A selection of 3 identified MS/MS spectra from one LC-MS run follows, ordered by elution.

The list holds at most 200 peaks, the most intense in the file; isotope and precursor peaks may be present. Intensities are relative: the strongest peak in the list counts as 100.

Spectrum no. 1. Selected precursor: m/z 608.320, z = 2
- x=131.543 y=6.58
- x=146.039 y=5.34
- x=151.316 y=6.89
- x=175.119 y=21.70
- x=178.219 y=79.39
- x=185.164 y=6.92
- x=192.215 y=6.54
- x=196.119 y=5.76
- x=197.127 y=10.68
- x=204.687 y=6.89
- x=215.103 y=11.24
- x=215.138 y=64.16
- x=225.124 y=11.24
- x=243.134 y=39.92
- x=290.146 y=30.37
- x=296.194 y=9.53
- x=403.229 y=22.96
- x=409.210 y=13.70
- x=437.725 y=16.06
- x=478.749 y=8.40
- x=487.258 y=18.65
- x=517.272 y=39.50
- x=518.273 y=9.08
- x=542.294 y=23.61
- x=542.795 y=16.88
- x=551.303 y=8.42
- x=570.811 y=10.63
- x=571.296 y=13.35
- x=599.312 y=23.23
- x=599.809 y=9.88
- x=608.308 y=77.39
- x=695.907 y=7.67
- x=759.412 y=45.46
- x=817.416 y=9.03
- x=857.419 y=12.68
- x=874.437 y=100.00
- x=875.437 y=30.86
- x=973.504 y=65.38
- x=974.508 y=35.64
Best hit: ELVDK[+114.0429]NIDR
Conf.: confident
Close rivals: none
Formula: C50H86N16O19
Residues whose order the peaks leave open: E1-L2
Annotated peaks: y(1) (175.119) | internal VD (215.103) | a(2) (215.138) | b(2)-18 (225.124) | b(2) (243.134) | y(2) (290.146) | y(3) (403.229) | y(6)^2 (437.725) | y(7)^2 (487.258) | y(4) (517.272) | y(4) iso1 (518.273) | parent-18^2 (599.312) | parent-18^2 iso1 (599.809) | y(5) (759.412) | y(6)-17 (857.419) | y(6) (874.437) | y(6) iso1 (875.437) | y(7) (973.504) | y(7) iso1 (974.508)

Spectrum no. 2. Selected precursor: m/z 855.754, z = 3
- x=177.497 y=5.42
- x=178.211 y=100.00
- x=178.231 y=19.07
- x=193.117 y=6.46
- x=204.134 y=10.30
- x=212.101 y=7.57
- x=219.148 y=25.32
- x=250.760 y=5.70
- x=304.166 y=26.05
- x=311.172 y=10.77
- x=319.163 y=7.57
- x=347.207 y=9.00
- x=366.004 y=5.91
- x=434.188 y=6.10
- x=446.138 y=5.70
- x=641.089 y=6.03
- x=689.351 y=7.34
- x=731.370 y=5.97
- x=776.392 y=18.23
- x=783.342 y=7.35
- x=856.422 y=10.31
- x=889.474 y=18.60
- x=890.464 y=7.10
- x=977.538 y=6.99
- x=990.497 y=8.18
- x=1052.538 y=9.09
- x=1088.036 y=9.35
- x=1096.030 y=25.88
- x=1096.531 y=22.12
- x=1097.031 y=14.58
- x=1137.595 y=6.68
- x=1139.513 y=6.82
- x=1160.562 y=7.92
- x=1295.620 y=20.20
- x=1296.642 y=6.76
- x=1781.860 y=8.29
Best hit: VFGAPNVVEDEIDQYLSK[+114.0429]QDGK
Conf.: probable
Close rivals: none
Formula: C112H173N29O40
Residues whose order the peaks leave open: V1-G3, P5-N6, V7-I12, D13-Q14, K18-Q19, G21-K22
Annotated peaks: y(2) (204.134) | internal PN (212.101) | a(2) (219.148) | b(3) (304.166) | internal PNV (311.172) | y(3) (319.163) | y(5) (689.351) | y(6) (776.392) | y(7) (889.474) | y(16)^2 (990.497) | y(8) (1052.538) | y(18)^2 (1096.030) | y(18)^2 iso1 (1096.531) | y(18)^2 iso2 (1097.031) | y(10) (1295.620)

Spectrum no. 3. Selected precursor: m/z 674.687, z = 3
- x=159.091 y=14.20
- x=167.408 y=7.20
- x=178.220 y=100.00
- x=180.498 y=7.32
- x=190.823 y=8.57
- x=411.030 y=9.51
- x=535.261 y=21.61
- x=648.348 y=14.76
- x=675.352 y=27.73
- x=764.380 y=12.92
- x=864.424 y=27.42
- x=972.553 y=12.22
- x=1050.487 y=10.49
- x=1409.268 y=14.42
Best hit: IGK[+114.0429]LLGFEWTDLSSWR
Conf.: probable
Close rivals: none
Formula: C94H140N24O26
Residues whose order the peaks leave open: I1-E8, T10-D11, S13-R16
Annotated peaks: imm. W (159.091) | y(4) (535.261) | y(5) (648.348) | y(7) (864.424) | b(8) (972.553) | y(8) (1050.487)

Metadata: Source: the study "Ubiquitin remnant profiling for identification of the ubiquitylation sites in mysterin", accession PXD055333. Sample organism: Homo sapiens. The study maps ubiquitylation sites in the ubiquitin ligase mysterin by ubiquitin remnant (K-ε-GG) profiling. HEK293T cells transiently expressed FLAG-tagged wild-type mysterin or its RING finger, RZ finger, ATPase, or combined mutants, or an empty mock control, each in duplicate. The sample: strain: HEK293T; material: cells; genotype: mysterin ATPase mutant (K2426A/K2775A) overexpression; extract: K-ε-GG ubiquitin remnant peptide enrichment. Proteins were proteolysed with trypsin. Fragment spectra were generated by HCD and measured on Orbitrap Fusion Lumos.